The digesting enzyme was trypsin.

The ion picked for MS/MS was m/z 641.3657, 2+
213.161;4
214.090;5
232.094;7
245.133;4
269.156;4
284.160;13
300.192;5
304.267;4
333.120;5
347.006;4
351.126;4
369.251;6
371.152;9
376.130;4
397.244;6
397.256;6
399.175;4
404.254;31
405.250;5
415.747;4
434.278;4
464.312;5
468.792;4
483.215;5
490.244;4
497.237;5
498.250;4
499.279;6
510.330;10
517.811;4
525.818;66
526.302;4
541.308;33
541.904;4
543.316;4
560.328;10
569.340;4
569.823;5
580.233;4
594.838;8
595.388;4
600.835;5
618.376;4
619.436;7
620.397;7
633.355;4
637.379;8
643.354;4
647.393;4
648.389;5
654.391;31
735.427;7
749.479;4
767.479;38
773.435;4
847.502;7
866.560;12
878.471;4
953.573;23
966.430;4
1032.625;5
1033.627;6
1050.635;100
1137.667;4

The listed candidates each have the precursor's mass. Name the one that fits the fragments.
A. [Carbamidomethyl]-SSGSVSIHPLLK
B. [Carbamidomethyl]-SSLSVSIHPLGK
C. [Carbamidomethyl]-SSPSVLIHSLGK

C

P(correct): 0.85
What each peak is:
| m/z | ion |
|---|---|
| 213.161 | internal-VL |
| 232.094 | b2 |
| 284.160 | internal-PSV |
| 300.192 | y3-17 |
| 397.244 | internal-PSVL |
| 404.254 | y4 |
| 497.237 | b5-18 |
| 510.330 | internal-PSVLI |
| 525.818 | y10^2 |
| 541.308 | y5 |
| 560.328 | y11-18^2 |
| 569.340 | y11^2 |
| 637.379 | y6-17 |
| 647.393 | internal-PSVLIH |
| 654.391 | y6 |
| 749.479 | y7-18 |
| 767.479 | y7 |
| 866.560 | y8 |
| 878.471 | b8 |
| 953.573 | y9 |
| 1032.625 | y10-18 |
| 1050.635 | y10 |
| 1137.667 | y11 |